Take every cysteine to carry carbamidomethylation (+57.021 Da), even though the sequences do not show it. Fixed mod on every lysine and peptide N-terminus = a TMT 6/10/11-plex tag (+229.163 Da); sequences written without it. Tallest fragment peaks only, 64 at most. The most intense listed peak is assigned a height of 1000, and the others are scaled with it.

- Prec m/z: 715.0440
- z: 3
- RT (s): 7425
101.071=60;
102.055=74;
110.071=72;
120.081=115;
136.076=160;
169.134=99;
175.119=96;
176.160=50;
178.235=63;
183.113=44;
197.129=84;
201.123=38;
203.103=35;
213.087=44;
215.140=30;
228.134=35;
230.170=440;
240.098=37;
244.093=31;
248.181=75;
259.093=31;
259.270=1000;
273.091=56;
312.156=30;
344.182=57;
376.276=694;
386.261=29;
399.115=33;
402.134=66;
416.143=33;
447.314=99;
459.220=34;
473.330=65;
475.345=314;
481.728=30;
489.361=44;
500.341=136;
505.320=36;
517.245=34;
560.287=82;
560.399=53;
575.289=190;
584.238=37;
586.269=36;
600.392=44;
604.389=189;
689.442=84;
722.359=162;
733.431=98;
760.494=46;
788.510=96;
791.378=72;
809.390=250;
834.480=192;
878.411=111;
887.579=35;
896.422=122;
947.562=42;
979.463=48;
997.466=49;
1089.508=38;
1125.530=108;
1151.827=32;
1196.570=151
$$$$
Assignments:
y1 376.276
whole tag 230.170
y2 475.345
b5 809.390
y5 834.480
b3 575.289
y3 604.389
b4 722.359
b9 1196.570
b6 896.422
imm F 120.081
b6-18 878.411
b8 1125.530
y4 733.431
internal IT-18 197.129
imm E 102.055
b5-18 791.378
imm Q 101.071
internal ITE 344.182
b7 997.466
b7-18 979.463
y6 947.562
internal EE 259.093
internal IT 215.140
Match: SEEFSSTQAITEEVK
Posterior probability: 99%
Mods: only the fixed ones
Formula: C87[13C]8H153N19[15N]2O34
Mass error: +0.2 ppm
Backbone bonds with an ion: 12 of 14
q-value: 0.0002
Neutral mass: 2142.110 Da

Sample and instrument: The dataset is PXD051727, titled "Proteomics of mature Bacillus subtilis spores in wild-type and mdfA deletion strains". Sample origin: Bacillus subtilis PY79. The protease here was trypsin. Instrument of acquisition: Orbitrap Fusion.